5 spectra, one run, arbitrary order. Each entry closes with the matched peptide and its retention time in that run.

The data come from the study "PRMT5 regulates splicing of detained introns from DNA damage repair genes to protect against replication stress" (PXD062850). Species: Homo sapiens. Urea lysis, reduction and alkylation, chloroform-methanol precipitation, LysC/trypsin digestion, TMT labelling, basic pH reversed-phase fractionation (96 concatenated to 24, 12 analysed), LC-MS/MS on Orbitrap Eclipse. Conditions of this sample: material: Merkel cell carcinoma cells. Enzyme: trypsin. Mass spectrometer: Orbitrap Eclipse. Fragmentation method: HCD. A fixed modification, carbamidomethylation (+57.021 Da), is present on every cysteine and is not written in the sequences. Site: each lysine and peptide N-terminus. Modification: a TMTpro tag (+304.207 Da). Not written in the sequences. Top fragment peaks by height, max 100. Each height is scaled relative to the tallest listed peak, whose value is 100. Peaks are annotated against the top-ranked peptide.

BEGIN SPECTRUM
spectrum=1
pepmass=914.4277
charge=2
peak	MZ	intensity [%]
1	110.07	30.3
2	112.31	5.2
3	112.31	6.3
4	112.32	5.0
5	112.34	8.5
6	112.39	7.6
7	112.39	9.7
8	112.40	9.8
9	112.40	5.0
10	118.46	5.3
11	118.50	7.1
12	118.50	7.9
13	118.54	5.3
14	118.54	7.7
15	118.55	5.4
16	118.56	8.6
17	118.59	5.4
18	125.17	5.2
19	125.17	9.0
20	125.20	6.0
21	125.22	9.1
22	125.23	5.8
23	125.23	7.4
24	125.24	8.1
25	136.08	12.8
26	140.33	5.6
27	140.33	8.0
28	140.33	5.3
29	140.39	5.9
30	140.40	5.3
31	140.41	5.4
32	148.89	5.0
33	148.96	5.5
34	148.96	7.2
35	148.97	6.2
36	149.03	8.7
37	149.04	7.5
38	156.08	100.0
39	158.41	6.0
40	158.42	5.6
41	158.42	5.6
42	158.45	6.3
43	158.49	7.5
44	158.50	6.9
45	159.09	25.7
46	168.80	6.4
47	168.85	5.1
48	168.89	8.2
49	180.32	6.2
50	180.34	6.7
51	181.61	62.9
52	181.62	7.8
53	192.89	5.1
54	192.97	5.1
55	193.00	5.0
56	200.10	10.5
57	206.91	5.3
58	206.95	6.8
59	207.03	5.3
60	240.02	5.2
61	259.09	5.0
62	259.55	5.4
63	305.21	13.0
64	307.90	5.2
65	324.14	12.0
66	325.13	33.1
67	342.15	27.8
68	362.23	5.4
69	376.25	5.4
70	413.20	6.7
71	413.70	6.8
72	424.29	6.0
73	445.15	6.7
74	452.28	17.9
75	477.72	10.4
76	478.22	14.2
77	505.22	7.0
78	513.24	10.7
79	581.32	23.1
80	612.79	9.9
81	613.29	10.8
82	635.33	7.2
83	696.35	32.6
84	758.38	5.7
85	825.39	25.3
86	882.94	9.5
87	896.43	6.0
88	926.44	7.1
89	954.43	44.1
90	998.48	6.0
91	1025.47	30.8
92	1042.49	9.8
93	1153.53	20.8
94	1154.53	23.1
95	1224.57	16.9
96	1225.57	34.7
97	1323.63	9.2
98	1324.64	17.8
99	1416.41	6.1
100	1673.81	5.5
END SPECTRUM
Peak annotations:
ion	m/z
y1+	156.08
b5+	954.43
b3+	696.35
b6+	1025.47
imm. H	110.07
y2+	342.15
imm. W	159.09
b4+	825.39
b2+	581.32
b7+ 13C	1154.53
b7+	1153.53
b1+	452.28
b8+	1224.57
cleaved tag	305.21
imm. Y	136.08
y2-H2O+	324.14
b9+	1323.63
a5+	926.44
y3+	505.22
int. DEEA	445.15
a1+	424.29
Potential peptides:
- FEDEEAQAVYWH, confident
Recorded at 32.4 min

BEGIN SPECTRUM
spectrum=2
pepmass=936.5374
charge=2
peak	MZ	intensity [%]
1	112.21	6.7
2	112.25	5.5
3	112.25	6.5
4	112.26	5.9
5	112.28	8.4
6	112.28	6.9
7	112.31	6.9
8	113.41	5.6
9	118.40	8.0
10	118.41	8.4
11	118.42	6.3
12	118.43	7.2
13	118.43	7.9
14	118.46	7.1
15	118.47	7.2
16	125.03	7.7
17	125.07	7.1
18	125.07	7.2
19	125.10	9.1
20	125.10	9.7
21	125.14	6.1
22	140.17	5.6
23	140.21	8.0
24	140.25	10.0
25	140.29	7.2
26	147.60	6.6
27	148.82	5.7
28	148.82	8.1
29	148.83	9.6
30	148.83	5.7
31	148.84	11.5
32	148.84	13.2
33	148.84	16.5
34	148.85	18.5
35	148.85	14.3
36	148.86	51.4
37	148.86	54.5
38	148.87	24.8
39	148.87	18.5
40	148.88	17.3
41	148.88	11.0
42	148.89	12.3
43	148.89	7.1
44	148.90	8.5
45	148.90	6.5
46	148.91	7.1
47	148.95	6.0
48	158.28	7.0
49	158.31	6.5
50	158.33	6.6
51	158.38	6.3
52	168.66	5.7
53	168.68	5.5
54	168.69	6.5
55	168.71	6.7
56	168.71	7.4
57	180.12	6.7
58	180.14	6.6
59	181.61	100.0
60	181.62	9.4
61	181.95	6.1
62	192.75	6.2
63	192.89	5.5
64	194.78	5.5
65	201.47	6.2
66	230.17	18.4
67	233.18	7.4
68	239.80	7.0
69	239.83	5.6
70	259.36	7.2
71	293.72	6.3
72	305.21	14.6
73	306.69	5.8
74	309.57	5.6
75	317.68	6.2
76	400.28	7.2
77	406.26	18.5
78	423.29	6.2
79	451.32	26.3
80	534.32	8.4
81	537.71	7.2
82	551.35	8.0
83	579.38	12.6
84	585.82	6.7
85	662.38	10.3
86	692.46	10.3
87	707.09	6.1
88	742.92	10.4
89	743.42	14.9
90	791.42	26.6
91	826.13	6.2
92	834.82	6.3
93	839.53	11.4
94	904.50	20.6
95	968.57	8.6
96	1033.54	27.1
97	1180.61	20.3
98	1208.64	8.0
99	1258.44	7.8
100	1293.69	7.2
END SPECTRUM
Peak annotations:
ion	m/z
b6+	1033.54
b4+	791.42
y1+	451.32
b5+	904.50
b7+	1180.61
b1+	406.26
cleaved tag	305.21
y2+	579.38
y4+	839.53
y3+	692.46
b3+	662.38
y5+	968.57
b2+	534.32
b8+	1293.69
Potential peptides:
- TQQEIEFLQK, confident
Recorded at 37.2 min

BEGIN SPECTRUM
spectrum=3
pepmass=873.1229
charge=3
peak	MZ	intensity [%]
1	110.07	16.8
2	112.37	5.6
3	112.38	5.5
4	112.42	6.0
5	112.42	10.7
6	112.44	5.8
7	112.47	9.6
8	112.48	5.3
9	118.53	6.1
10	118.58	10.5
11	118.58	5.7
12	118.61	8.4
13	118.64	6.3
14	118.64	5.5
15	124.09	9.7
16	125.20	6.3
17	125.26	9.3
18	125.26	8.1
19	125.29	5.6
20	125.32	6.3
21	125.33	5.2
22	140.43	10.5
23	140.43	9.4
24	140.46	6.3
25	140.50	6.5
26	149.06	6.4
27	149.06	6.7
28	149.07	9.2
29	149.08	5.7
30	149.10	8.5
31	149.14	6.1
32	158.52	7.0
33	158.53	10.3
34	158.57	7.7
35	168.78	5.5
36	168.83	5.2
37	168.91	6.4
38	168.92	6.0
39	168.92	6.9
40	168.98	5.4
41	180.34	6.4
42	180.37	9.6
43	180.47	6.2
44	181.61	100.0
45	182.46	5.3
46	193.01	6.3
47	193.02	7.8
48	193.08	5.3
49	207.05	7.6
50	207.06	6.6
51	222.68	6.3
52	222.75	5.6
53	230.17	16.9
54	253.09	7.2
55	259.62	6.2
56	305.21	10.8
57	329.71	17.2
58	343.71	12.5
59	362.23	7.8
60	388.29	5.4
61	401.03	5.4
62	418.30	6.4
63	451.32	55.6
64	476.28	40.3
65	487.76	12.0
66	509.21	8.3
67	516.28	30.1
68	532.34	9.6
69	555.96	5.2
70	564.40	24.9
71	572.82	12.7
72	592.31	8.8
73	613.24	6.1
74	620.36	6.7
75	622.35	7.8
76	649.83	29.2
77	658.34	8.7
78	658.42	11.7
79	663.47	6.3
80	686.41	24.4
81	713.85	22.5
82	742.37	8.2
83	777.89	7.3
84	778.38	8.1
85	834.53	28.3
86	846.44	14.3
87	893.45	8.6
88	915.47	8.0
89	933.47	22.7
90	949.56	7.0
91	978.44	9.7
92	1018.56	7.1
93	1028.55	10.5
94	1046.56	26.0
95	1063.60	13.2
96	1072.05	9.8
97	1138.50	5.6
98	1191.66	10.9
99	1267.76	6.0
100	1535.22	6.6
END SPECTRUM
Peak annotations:
ion	m/z
y1+	451.32
b2+	476.28
b9++	649.83
y5+	834.53
b7+	1046.56
y2+	564.40
b4+	686.41
b6+	933.47
b10++	713.85
imm. H	110.07
b5+	846.44
y8+	1063.60
a4+	658.42
y10+	1191.66
cleaved tag	305.21
b7-H2O+	1028.55
b8++	592.31
b11++	742.37
b6-H2O+	915.47
b1+	362.23
b12++	777.89
a7+	1018.56
y6+	949.56
y3+	663.47
Potential peptides:
- GNPICSLHDQGAGGN[Deamidated]GNVLK, confident
Recorded at 24.7 min

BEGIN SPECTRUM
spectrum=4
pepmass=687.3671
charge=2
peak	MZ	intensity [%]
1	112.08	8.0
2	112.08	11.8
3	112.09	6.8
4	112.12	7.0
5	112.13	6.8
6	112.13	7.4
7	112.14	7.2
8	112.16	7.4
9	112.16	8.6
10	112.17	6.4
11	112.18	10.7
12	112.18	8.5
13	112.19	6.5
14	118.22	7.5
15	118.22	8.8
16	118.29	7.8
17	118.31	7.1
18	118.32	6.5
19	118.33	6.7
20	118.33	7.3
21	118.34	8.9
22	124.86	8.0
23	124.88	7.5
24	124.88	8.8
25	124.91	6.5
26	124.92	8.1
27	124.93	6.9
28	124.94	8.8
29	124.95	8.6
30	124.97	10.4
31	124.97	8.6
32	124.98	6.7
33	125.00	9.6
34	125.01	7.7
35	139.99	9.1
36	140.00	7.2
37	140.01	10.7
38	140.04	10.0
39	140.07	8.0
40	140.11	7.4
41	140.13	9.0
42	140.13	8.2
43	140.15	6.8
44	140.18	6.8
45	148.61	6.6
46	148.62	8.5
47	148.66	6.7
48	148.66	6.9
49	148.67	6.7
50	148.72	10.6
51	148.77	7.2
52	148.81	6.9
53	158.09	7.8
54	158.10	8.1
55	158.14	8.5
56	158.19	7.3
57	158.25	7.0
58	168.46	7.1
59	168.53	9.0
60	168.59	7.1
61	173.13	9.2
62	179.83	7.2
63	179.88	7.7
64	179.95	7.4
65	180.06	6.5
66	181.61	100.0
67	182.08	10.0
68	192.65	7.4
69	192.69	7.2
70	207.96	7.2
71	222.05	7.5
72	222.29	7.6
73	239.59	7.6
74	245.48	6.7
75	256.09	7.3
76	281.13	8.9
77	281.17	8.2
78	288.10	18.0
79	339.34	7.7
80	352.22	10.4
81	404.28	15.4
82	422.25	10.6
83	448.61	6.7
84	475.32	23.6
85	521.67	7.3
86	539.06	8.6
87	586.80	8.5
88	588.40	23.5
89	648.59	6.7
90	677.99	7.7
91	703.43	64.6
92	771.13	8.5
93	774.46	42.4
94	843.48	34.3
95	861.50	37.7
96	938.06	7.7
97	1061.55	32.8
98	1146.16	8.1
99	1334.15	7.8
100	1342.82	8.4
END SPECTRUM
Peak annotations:
ion	m/z
b4+	703.43
b5+	774.46
b6+	861.50
b6-H2O+	843.48
b8-H2O+	1061.55
b2+	475.32
b3+	588.40
b1+	404.28
y1+	182.08
Potential peptides:
- VAIDASMSIY, confident
Recorded at 52.8 min

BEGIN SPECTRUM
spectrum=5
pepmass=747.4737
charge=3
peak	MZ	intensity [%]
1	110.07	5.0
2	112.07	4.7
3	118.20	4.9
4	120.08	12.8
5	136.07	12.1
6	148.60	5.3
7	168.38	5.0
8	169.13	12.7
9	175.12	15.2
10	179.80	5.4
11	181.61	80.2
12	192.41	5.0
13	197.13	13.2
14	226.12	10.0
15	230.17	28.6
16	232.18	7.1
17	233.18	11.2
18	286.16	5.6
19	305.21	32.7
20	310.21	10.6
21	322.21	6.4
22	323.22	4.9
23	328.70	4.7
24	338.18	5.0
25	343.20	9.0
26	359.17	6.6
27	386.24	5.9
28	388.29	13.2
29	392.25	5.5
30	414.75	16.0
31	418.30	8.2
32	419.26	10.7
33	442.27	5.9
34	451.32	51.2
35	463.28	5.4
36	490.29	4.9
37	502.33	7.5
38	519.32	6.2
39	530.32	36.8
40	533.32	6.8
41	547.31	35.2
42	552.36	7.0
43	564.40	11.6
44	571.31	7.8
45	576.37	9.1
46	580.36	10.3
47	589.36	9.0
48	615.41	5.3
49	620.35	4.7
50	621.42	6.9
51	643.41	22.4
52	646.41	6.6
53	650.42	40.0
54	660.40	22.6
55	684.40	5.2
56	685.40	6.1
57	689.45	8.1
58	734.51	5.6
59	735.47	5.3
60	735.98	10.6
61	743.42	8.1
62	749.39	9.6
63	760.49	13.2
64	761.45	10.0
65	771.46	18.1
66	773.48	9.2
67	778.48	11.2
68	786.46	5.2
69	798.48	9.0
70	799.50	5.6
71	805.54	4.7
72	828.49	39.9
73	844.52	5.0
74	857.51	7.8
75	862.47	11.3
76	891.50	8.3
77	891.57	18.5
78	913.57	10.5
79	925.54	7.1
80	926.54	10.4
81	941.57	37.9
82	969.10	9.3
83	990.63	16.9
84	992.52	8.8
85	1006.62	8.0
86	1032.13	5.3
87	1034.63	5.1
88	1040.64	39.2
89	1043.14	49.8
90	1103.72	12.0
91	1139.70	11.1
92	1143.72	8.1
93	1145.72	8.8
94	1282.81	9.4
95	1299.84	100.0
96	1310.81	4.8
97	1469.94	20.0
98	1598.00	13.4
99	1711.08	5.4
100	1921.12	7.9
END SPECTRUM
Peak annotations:
ion	m/z
y9+	1299.84
y9++	650.42
b5+	828.49
b6+	941.57
b2+	530.32
cleaved tag	305.21
b3+	643.41
y11+	1469.94
y5+	891.57
b4+	771.46
y6+	990.63
y1+	175.12
y12+	1598.00
y7+	1103.72
y4+	778.48
int. IPV	310.21
a6+	913.57
y4-NH3+	761.45
y9-NH3+	1282.81
a2+	502.33
y7++	552.36
y12++	799.50
y13+	1711.08
a3+	615.41
y11++	735.47
Potential peptides:
- PQLQGIPVLVLGNKR, confident
Recorded at 62.6 min